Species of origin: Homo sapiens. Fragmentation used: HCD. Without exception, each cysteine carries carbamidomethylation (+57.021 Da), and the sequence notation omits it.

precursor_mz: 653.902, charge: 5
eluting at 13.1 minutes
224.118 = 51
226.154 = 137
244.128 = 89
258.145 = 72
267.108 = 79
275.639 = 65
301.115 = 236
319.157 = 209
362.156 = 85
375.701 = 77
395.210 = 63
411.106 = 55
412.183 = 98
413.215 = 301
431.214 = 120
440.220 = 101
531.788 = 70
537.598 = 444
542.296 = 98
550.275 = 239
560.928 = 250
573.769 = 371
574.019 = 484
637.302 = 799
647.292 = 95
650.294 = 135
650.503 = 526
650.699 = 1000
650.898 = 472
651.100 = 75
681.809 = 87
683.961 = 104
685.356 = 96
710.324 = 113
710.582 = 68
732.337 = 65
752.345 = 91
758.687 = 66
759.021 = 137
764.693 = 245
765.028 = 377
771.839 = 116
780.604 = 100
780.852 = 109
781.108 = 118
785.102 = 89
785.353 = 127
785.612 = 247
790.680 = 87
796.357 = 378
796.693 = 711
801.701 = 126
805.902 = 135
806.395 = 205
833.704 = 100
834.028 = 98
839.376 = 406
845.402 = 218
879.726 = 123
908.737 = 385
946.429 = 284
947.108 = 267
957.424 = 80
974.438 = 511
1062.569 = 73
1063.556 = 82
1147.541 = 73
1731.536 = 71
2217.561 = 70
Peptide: KN(deam)GQISSEEPKQEEEREQGSDEISHHEK
P(correct): 85%
Next best: nothing close
Elemental formula: C132H209N41O56
Monoisotopic mass: 3264.4767 Da
Intensity explained: 66%
Cleavages seen: 13 of 27
Species: Homo sapiens
Precursor neutral mass: 3264.474 Da
Order not shown by the fragments: K1-N2, G3-Q4, S7-E8, K11-E14, E15-D21, H26-K28
Identified fragments:
int. PK	226.154
b2	244.128
y2-H2O	258.145
int. HE	267.108
y4^2	275.639
int. N(deam)GQ	301.115
y5^2	319.157
int. SHH	362.156
y6^2	375.701
y3-H2O	395.210
b4-NH3	412.183
y3	413.215
y7-H2O^2	431.214
y7^2	440.220
b5	542.296
y4	550.275
y14^3	560.928
y5	637.302
precursor-H2O^5	650.294
precursor-NH3^5	650.503
precursor-NH3^5 isotope	650.699
precursor-NH3^5 2nd isotope	650.898
precursor-NH3^5 3rd isotope	651.100
y18^3	732.337
y19^3	764.693
y19^3 isotope	765.028
b21^3	796.357
b21^3 isotope	796.693
b22^3	839.376
b8	845.402
y22^3	879.726
y23^3	908.737
y24^3	946.429
b9-NH3	957.424
b9	974.438